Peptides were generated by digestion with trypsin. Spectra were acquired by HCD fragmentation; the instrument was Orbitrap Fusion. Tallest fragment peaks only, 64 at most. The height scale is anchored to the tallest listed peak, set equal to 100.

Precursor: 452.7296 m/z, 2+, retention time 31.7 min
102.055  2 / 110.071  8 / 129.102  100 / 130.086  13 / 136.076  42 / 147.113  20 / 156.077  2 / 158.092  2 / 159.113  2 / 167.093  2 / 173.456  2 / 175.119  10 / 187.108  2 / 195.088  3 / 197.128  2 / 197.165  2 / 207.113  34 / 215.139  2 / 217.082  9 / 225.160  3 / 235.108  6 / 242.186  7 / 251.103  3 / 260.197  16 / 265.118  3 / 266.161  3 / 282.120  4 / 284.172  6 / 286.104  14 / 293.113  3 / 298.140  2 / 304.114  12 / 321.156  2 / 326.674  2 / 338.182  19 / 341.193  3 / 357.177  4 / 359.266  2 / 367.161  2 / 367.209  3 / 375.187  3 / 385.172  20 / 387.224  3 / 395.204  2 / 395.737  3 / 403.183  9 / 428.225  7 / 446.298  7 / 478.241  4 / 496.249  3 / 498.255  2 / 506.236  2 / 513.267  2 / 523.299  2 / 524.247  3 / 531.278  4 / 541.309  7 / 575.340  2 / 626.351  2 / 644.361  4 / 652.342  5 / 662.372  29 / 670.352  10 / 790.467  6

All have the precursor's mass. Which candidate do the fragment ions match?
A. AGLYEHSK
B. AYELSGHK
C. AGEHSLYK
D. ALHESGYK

The answer is AYELSGHK, option B. Looking at matched b and y ions, we get 1 for A, 7 for B, 2 for C and 2 for D.

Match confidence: secure
Ions assigned: {"102.055": "E immonium", "110.071": "H immonium", "129.102": "y1-H2O", "130.086": "y1-NH3", "136.076": "Y immonium", "147.113": "y1", "207.113": "a2", "235.108": "b2", "266.161": "y2-H2O", "282.120": "int(SGH)", "284.172": "y2", "326.674": "y6-H2O^2", "341.193": "y3", "395.204": "int(LSGH)", "428.225": "y4", "523.299": "y5-H2O", "541.309": "y5", "652.342": "y6-H2O", "670.352": "y6"}
Looks chimeric with: LKSESVIK/2 at m/z 452.28, with b2 242.186, y2 260.197, y3 359.266, y4 446.298, y5 575.340, b6 644.361, y6 662.372, y7 790.467